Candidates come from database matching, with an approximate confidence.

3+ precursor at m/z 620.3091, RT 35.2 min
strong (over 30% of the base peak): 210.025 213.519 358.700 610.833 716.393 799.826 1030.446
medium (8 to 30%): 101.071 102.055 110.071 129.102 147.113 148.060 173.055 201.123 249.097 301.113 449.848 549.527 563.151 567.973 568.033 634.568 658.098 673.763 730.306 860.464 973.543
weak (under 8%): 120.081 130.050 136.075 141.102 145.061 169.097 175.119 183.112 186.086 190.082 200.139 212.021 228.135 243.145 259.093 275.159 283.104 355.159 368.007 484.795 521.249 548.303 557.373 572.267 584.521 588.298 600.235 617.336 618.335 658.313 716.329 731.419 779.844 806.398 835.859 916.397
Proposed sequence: NKEQSAEENIPASSLNK (good)
Modifications: none
Elemental formula: C76H127N23O31
Theoretical neutral mass: 1857.9068 Da
Precursor error: -0.7 ppm
Explained peaks:
- y1, 147.113
- y5, 548.303
- y7, 716.393
- y7(2+), 358.700
- b2, 243.145
- b6, 658.313
- b8, 916.397
- b9, 1030.446
- b10(2+), 572.267
- y1-H2O, 129.102
- b3-NH3, 355.159
- imm(Q), 101.071
- imm(E), 102.055

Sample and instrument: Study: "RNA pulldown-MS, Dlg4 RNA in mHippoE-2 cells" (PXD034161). The sample originates from Mus musculus. The study seeks RNA-binding proteins that prefer m6A-modified RNA, using a biotinylated RNA bait from a known m6A site in the Dlg4 (PSD-95) mRNA 3'-UTR. Lysates of a mouse hippocampal cell line were pulled down with m6A-RNA, unmodified A-RNA or no RNA, and the eluates were compared by proteomics. The sample: strain: mHippoE-2; material: hippocampal cell line lysate; extract: RNA pulldown, streptavidin-agarose, biotin elution. The digestion used trypsin. Acquisition instrument: Q Exactive HF.